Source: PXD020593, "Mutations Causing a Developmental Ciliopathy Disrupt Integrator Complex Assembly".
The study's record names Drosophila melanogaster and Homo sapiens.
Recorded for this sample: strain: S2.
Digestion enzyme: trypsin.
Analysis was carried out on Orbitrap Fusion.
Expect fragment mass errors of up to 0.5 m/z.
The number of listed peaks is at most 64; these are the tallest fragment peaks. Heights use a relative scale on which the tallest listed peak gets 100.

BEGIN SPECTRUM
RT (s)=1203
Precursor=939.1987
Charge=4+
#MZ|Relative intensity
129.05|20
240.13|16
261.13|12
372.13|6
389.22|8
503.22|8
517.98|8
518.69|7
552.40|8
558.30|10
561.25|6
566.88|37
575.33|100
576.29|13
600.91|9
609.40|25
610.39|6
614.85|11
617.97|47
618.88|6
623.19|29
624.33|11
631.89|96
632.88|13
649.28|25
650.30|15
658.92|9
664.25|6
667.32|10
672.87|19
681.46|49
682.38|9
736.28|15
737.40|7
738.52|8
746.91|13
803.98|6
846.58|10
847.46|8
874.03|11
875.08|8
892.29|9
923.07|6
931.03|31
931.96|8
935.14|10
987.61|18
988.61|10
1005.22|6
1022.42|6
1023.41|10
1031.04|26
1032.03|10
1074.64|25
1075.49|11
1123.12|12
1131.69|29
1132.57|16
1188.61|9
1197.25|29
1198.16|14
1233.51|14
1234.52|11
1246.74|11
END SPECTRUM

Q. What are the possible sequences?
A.
  KEPSHNNNNNIVMNSSINSGMTHPISSLSPYQNK [99%]

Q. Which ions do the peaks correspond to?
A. y2 = 261.13, y3 = 389.22, y4 = 552.40, y5 = 649.28, y6 = 736.28, y9 = 1023.41, y11 = 1233.51, y16++ = 874.03, y17++ = 931.03, y18++ = 987.61, y18+++ = 658.92, y19++ = 1031.04, y20++ = 1074.64, y21++ = 1131.69, y22++ = 1197.25, y23++ = 1246.74, b10++ = 575.33, b11++ = 631.89, b12++ = 681.46, b13++ = 746.91, b14++ = 803.98, y1-H2O = 129.05, y3-NH3 = 372.13, b2-H2O = 240.13, b5-H2O = 561.25, y6 M+1 = 737.40, y11 M+1 = 1234.52

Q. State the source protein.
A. Replication protein A 70 kDa DNA-binding subunit (RPA1, Q24492, Drosophila melanogaster), residues 145 to 178.

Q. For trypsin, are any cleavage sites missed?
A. 1 (after K1).

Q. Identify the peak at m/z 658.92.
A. Peak m/z 658.92 -> y18+++: the last 18 residues (INSGMTHPISSLSPYQNK), charge 3+.

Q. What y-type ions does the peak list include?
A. y2, y3, y4, y5, y6, y9, y11, y16, y17, y18, y19, y20, y21, y22 and y23.